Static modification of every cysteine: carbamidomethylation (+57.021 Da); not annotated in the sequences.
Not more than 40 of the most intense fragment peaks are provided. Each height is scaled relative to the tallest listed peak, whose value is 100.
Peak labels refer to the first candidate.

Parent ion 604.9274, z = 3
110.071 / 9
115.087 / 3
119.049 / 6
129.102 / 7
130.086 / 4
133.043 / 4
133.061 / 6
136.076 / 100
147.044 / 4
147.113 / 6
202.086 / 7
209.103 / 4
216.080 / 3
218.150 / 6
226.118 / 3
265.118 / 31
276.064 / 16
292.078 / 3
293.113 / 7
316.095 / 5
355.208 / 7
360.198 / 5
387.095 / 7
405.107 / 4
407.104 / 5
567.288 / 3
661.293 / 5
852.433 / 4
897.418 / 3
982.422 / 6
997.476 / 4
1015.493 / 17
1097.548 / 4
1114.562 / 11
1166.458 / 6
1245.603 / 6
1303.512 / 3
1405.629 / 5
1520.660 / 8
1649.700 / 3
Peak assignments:
  147.113 y1
  218.150 y2
  355.208 y3
  567.288 y5
  852.433 y7
  1015.493 y8
  1114.562 y9
  1245.603 y10
  1405.629 y11
  1520.660 y12
  1649.700 y13
  293.113 b2
  129.102 y1-H2O
  130.086 y1-NH3
  997.476 y8-H2O
  265.118 a2
  209.103 int(HA)
  276.064 int(DC)
  292.078 int(CM)
  387.095 int(EDC-H2O)
  405.107 int(EDC)
  407.104 int(DCM)
  110.071 imm(H)
  133.043 imm(C(cam))
  136.076 imm(Y)
Assignment: YEDCMVYERPDHAK
ID confidence: near certain
Mods: only the fixed ones
Formula: C77H113N21O26S2
Error: -0.2 ppm
Intensity explained: 81%
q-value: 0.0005
Protein match: NADH dehydrogenase [ubiquinone] 1 beta subcomplex subunit 10 (LOC118263952, A0A2H1WLI3)
Protein's organism: Spodoptera frugiperda
Measured neutral mass: 1811.760 Da

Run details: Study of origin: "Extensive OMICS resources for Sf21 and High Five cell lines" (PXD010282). Species listed for the study: Spodoptera frugiperda and Trichoplusia ni. Experimental condition: strain: Sf21; material: cells; extract: tryptic peptides, high pH reversed-phase prefractionated; method: MaxQuant Andromeda peak list, HCD FTMS. The protease here was trypsin. Processing: isotope clusters collapsed and converted to charge 1; other peaks left as measured.